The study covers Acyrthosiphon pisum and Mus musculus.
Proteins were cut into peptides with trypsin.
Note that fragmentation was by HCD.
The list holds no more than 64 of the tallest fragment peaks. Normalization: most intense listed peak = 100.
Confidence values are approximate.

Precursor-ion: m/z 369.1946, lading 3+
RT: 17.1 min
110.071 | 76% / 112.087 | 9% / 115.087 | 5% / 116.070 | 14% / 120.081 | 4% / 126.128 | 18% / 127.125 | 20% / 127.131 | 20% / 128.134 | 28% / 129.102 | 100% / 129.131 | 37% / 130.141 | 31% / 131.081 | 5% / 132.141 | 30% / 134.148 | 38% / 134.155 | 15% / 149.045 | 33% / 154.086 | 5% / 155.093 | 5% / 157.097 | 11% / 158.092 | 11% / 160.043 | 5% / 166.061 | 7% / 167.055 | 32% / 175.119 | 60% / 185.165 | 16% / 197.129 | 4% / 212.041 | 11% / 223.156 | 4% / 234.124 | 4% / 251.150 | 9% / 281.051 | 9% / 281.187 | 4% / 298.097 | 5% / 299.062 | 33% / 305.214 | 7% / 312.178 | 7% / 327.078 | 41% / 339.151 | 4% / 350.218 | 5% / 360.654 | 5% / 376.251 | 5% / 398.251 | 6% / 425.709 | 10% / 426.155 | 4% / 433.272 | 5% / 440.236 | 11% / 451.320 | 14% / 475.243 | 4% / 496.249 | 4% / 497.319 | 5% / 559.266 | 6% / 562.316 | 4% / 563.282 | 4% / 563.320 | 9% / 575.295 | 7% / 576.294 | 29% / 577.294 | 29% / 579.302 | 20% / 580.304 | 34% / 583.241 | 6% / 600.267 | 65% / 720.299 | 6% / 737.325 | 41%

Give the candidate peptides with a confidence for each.
GVVIHC(cam)QHR (99%)

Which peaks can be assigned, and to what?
{"y1 +R": 175.119, "y2 +H": 312.178, "y3 +Q": 440.236, "y4 +C(cam)": 600.267, "y5 +H": 737.325, "y6++ +I": 425.709, "y7++ +V": 475.243, "b2 +GV": 157.097, "y1-NH3": 158.092, "y4-NH3": 583.241, "y5-NH3": 720.299, "y5-NH3++": 360.654, "a2": 129.102, "int. VIH": 350.218, "int. HC(cam)Q": 426.155, "immonium H": 110.071, "immonium R-NH3": 112.087}

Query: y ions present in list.
y1, y2, y3, y4, y5, y6 and y7.